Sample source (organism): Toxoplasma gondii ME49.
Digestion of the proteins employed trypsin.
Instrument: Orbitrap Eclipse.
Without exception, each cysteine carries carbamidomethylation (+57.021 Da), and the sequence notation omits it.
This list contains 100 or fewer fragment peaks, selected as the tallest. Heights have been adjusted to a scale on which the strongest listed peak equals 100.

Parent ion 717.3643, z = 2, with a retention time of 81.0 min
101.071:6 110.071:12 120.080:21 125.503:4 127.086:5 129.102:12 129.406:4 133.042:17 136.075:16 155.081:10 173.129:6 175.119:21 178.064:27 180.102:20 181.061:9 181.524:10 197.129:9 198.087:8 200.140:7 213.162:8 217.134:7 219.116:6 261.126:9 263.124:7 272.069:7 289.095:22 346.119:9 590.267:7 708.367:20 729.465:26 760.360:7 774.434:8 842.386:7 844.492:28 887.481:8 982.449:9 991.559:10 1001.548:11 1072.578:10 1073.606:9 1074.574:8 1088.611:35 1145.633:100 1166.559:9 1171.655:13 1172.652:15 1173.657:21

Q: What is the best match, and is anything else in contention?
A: CQGPFDTLQVLR
Probability: 0.99

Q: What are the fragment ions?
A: immonium Q (101.071); immonium F (120.080); internal GP-CO (127.086); a1 (133.042); internal GP (155.081); y1 (175.119); internal VL (213.162); b2-NH3 (272.069); b2 (289.095); b3 (346.119); precursor-H2O 2+ (708.367); y6 (729.465); y7 (844.492); y8 (991.559); y9 (1088.611); y10 (1145.633)

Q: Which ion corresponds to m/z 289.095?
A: m/z 289.095 is labelled b2, which refers to the first 2 residues (CQ), charge 1+.

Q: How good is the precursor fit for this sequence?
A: With a calculated m/z of 717.3639, the error comes to +0.5 ppm.

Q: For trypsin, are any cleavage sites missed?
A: There are none.